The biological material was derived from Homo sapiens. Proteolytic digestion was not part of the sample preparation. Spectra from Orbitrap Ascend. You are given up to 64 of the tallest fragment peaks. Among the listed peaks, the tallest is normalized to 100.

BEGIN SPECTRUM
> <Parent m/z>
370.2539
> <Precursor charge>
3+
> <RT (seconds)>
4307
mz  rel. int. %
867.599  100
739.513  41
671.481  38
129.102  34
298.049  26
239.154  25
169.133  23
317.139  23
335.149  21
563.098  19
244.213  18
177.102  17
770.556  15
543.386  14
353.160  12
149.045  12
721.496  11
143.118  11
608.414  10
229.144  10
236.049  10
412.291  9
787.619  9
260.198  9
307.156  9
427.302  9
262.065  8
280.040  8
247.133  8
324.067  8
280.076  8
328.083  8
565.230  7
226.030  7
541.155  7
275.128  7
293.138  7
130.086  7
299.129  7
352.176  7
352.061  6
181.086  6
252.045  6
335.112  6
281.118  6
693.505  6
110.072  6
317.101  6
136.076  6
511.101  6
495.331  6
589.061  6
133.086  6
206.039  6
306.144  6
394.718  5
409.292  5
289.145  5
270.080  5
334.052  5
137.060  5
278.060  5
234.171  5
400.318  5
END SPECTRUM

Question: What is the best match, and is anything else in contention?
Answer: AGLPVKGIILK
Certainty: 99%

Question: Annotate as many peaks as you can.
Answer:
y2: 260.198
y5: 543.386
y6: 671.481
y7: 770.556
y8: 867.599
y1-H2O: 129.102
y1-NH3: 130.086
int KGII: 412.291
int PVKGI: 495.331
int PVKGII: 608.414

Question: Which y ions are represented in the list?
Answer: y2, y5, y6, y7 and y8.